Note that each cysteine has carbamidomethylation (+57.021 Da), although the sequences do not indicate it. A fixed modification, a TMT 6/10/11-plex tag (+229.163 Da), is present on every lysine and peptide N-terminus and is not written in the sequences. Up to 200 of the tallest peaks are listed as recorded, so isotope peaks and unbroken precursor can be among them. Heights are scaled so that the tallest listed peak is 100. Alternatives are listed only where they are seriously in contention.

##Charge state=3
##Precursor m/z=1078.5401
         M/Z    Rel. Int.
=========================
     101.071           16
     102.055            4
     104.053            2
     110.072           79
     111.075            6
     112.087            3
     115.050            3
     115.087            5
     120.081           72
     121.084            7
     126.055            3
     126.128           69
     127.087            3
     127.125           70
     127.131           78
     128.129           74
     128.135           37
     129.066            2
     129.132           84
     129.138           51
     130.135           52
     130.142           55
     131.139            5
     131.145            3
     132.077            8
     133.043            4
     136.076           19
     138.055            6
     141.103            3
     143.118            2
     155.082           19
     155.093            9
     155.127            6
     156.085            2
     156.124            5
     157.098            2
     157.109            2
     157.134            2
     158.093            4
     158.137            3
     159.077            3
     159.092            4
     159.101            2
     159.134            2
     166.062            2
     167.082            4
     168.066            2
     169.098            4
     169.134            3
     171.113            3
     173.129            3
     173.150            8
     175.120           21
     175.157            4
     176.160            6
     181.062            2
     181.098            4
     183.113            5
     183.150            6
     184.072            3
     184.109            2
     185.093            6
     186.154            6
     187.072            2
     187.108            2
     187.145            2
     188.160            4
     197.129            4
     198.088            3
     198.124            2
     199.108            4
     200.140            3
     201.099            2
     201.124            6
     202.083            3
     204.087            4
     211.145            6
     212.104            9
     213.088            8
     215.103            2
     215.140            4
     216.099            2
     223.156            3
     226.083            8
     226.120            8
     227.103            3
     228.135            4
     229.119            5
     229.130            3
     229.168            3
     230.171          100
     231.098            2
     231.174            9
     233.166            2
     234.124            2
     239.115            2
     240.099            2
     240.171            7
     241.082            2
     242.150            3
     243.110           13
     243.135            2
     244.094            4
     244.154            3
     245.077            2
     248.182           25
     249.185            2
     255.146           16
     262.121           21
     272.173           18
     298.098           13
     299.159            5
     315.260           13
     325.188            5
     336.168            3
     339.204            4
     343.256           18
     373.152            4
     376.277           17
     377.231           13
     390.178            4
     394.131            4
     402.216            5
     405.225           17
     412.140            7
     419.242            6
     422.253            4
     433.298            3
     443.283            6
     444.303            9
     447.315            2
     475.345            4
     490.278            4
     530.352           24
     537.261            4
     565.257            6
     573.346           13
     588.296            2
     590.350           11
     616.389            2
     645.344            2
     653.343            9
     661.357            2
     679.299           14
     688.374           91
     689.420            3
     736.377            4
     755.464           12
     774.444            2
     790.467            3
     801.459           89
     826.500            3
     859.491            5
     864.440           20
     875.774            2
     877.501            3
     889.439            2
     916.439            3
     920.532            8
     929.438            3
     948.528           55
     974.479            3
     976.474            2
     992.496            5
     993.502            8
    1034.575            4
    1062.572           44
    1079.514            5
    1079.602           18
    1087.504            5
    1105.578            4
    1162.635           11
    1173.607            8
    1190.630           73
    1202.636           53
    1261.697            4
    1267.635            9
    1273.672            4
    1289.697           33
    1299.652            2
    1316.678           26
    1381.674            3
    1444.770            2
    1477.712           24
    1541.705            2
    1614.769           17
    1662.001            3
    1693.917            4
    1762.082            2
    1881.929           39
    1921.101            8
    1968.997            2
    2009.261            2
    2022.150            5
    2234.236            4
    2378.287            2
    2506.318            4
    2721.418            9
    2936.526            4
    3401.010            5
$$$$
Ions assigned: 175.120 is y1; 272.173 is y2; 419.242 is y3; 490.278 is y4; 653.343 is y5; 343.256 is b1; 444.303 is b2; 573.346 is b3; 688.374 is b4; 801.459 is b5; 948.528 is b6; 1062.572 is b7; 1190.630 is b8; 1289.697 is b9; 1693.917 is b13; 157.109 is y1-H2O; 158.093 is y1-NH3; 255.146 is y2-NH3; 402.216 is y3-NH3; 736.377 is y6-CH4SO; 864.440 is y8-CH4SO; 992.496 is y9-CH4SO; 1105.578 is y10-CH4SO; 1202.636 is y11-CH4SO; 1316.678 is y12-CH4SO; 1173.607 is b8-NH3; 315.260 is a1; 920.532 is a6; 1034.575 is a7; 1162.635 is a8; 1261.697 is a9; 127.087 is PG-CO internal; 129.066 is GA internal; 143.118 is GI-CO internal; 155.082 is PG internal; 169.134 is VP-CO internal; 171.113 is GI internal; 183.150 is PL-CO internal; 184.109 is NP-CO internal; 197.129 is VP internal; 200.140 is QV-CO internal; 201.124 is DL-CO internal; 211.145 is PL internal; 212.104 is NP internal; 213.088 is TE-H2O internal; 228.135 is QV internal; 229.119 is DL internal; 231.098 is TE internal; 234.124 is FN-CO internal; 242.150 is LQ internal; 243.110 is NQ internal; 245.077 is ED internal; 262.121 is FN internal; 298.098 is HC internal; 325.188 is QVP internal; 339.204 is PLQ internal; 390.178 is FNQ internal; 405.225 is PGIH internal; 412.140 is HCN internal; 565.257 is PGIHC internal; 679.299 is PGIHCN internal; 101.071 is immonium Q; 102.055 is immonium E; 104.053 is immonium M; 110.072 is immonium H; 112.087 is immonium R-NH3; 120.081 is immonium F; 133.043 is immonium C(cam); 136.076 is immonium Y; 230.171 is tag ion; 126.128 is reporter ion; 127.125 is reporter ion; 127.131 is reporter ion; 128.129 is reporter ion; 128.135 is reporter ion; 129.132 is reporter ion; 129.138 is reporter ion; 130.135 is reporter ion; 130.142 is reporter ion; 131.139 is reporter ion; 131.145 is reporter ion; 111.075 is immonium H+i; 121.084 is immonium F+i; 156.085 is PG internal+i; 231.174 is tag ion+i
Ranked matches:
- LTEDLFNQVPGIHCNPLQGAM[+15.9949]YAFPR (strong, 95%)
PTMs: oxidation on M21; Elemental formula: C142[13C]4H222N37[15N]O41S2; Mass error: -0.5 ppm; Matched intensity: 75%; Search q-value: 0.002; Protein: Alanine aminotransferase 2 (GPT2, Q8TD30); Protein positions: 419-444; Taxon: Homo sapiens; Neutral mass: 3232.598 Da

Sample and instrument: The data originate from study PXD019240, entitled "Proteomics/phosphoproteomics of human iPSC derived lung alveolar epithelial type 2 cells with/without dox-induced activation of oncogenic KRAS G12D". Origin (species): Homo sapiens. Tryptic digestion, TMT 10-plex labelling of eight samples, pooling, basic reversed-phase HPLC into 12 fractions; each fraction analysed directly for proteome and after phosphopeptide enrichment; HCD on Q Exactive HF-X; MaxQuant/Andromeda peak lists. Recorded for this sample: strain: iPSC line with NKX2-1 GFP and SFTPC tdTomato reporters; material: iPSC-derived alveolar epithelial type 2 cells; genotype: doxycycline-inducible KRAS G12D in AAVS1; extract: whole proteome; tmt mix: doxycycline vs vehicle. Proteins were digested with trypsin. Mass spectrometer used: Q Exactive HF-X. Note that fragments of known charge are reported as if singly charged.